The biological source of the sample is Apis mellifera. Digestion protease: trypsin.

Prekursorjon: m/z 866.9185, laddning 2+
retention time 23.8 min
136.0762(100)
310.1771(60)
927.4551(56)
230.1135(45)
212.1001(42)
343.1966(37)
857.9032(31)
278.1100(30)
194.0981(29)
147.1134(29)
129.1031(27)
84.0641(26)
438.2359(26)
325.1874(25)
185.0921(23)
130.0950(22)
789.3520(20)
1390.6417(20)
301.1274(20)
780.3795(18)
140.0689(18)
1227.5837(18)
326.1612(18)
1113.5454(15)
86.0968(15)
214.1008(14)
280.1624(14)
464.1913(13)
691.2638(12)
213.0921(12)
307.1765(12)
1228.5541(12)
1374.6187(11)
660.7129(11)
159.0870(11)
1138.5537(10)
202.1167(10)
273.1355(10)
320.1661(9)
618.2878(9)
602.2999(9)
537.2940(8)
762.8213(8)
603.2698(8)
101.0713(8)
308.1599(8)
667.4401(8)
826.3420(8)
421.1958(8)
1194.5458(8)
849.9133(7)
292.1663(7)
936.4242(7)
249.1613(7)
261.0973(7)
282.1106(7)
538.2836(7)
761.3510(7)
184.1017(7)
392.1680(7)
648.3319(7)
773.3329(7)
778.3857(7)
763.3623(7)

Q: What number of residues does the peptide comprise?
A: Residues: 13.

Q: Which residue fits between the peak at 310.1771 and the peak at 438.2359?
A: The residue matching the gap of 128.0588 is glutamine (Q), residue mass 128.0586.

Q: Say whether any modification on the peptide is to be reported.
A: No, nothing to report.

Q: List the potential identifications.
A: QTIYNWFNEVQYK
Est. probability: 99%
Next best: nothing close

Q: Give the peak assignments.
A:
  86.0968 immonium L/I
  101.0713 a1
  129.1031 y1-H2O
  136.0762 immonium Y
  147.1134 y1
  202.1167 a2
  212.1001 b2-H2O
  213.0921 b2-NH3
  230.1135 b2
  273.1355 NW-CO internal
  278.1100 YN internal
  292.1663 y2-H2O
  301.1274 NW internal
  310.1771 y2
  325.1874 b3-H2O
  343.1966 b3
  438.2359 y3
  464.1913 YNW internal
  537.2940 y4
  602.2999 b5-H2O
  603.2698 b5-NH3
  648.3319 y5-H2O
  763.3623 y6-NH3
  780.3795 y6
  789.3520 b6-NH3
  857.9032 precursor-H2O(2+)
  927.4551 y7
  936.4242 b7-NH3
  1113.5454 y8
  1227.5837 y9
  1390.6417 y10

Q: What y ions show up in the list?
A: y1, y2, y3, y4, y6, y7, y8, y9 and y10.

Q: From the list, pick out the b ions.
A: b2 and b3.

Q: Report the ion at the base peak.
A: The ion immonium Y gives the peak at m/z 136.0762; it corresponds to the immonium ion of tyrosine.

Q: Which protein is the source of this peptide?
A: CRISP/Allergen/PR-1 (LOC107964911, A0A7M7IJI5), residues 126 to 138 (other genes whose proteins hold it: 1).